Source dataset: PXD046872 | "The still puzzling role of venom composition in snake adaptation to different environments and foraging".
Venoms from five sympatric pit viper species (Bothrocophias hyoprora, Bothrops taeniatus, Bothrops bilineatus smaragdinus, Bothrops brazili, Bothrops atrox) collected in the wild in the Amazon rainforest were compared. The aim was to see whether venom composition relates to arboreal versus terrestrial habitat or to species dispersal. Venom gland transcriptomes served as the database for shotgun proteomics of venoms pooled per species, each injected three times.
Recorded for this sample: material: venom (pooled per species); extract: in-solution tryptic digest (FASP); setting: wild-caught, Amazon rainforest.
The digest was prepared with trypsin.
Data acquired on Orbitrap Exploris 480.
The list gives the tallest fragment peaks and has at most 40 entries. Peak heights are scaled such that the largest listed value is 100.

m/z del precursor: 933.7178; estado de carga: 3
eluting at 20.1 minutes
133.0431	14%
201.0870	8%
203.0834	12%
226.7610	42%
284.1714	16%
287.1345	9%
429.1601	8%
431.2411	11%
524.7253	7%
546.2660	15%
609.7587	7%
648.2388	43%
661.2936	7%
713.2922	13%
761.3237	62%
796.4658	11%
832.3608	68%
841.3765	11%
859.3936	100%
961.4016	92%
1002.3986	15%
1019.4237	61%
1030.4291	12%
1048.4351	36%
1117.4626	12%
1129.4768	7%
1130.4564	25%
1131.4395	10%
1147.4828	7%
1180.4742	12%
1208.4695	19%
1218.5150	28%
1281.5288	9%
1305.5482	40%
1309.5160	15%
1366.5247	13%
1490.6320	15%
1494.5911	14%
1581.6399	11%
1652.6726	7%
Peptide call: RSEC[Carbamidomethyl]DIAESC[Carbamidomethyl]TGQSAQC[Carbamidomethyl]PTDDFHK - 0.99
Modified residues: carbamidomethylation on C4, carbamidomethylation on C10 and carbamidomethylation on C17; Formula: C110H171N35O45S3; Mass error: -0.5 ppm; Protein: Snake venom metalloproteinase (A0A1L8D5X7); Observed mass: 2798.132 Da; Peptide ends: one end was not made by the enzyme; Residues whose order the peaks leave open: R1-D5, P18-T19, H23-K24
Interpreted peaks:
y7 859.39
b8 961.40
b7 832.36
b6 761.32
y8 1019.42
b5 648.24
y11 1305.55
b9 1048.44
y10 1218.52
y9-17 1130.46
b10 1208.47
y2 284.17
y8-17 1002.40
b11 1309.52
y4 546.27
y13 1490.63
b13 1494.59
immonium C(cam) 133.04
b12 1366.52
int PTDDFH 713.29
b9-18 1030.43
a10 1180.47
b14 1581.64
y3 431.24
y7-18 841.38
int TGQ 287.13
int AE 201.09
int PTDD 429.16
y10(2+) 609.76
y9 1147.48
b15 1652.67
b9(2+) 524.73
y9-18 1129.48
y5 661.29